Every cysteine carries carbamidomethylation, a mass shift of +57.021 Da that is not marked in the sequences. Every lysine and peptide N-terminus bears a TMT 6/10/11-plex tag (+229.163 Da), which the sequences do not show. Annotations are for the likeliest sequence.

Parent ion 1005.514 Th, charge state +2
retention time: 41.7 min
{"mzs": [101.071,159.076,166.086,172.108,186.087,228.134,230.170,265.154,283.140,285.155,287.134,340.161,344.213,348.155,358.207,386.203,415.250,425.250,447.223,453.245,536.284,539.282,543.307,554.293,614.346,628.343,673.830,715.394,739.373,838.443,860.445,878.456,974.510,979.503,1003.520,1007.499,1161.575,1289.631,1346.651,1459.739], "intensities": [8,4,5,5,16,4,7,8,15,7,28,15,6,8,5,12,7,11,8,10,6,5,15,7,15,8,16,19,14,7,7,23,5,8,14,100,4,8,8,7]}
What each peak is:
b7: 1007.499
int TGQ: 287.134
b6: 878.456
b5: 715.394
int GQ: 186.087
b4: 614.346
int PGQG: 340.161
b3: 543.307
int PGQ: 283.140
y10: 1003.520
int TGQV: 386.203
int PGQGI: 453.245
b11: 1346.651
y2: 265.154
a7: 979.503
immonium Q: 101.071
b10: 1289.631
int GQV: 285.155
b2: 415.250
b6-H2O: 860.445
cleaved tag: 230.170
b12: 1459.739
int PGQGIT: 554.293
b1: 344.213
y1: 166.086
int TG: 159.076
int QV: 228.134
b9: 1161.575
Candidates, best first:
1. NAQATYEPGQGITGQVF (near certain)
Formula: C86[13C]4H137N22[15N]O29; Monoisotopic mass: 2009.0057 Da; Share of listed intensity explained: 80%; Protein: GAF domain-containing protein (DQK91_13385, A0A6P1ZES4); Neutral mass: 2009.013 Da; Peptide ends: one end was not made by the enzyme

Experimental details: Sampled organism(s): Oceanidesulfovibrio marinus. Experimental condition: run type: fraction series; strain: CS1; material: cells. Protein cleavage by trypsin. Data were collected with HCD fragmentation on Q Exactive Plus.